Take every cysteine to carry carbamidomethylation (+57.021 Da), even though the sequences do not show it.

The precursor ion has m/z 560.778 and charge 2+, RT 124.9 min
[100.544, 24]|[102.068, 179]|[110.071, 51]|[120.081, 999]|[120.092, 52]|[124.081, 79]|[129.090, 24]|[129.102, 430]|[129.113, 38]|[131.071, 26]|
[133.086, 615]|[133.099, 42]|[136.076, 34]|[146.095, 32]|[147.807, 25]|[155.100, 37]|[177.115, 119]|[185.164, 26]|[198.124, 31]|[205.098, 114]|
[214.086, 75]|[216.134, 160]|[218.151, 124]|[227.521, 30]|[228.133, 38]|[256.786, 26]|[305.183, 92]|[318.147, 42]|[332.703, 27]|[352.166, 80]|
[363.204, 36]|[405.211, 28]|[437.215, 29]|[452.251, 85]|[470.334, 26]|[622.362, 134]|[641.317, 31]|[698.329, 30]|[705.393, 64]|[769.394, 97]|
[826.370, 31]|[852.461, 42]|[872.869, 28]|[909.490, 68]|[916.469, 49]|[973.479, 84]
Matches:
  FGFM[Oxidation]GLFSKA - 99%
Mods: oxidation on M4
Chemical formula: C54H77N11O13S
Monoisotopic mass: 1119.5423 Da
Intensity explained: 51%
Bond coverage: 7 of 9
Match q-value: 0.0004
Organism: Saccharomyces cerevisiae
Observed mass: 1119.541 Da
Assignments: Imm-F (120.081), internal-SK-H2O (198.124), b_2 (205.098), internal-SK (216.134), y_2 (218.151), y_3 (305.183), internal-M[Oxidation]GL (318.147), b_3 (352.166), internal-FSK (363.204), y_4 (452.251), y_6 (622.362), y_7-CH4SO (705.393), y_7 (769.394), y_8-CH4SO (852.461), y_9-CH4SO (909.490), y_8 (916.469), y_9 (973.479)

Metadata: Sample species: Saccharomyces cerevisiae. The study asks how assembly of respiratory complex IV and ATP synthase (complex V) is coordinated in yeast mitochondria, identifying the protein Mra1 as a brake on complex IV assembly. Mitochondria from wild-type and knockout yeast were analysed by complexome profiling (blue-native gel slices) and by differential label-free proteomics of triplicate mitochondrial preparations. Recorded for this sample: material: mitochondria. Proteolysis: trypsin. The mass spectrometer used for acquisition was Orbitrap Exploris 480.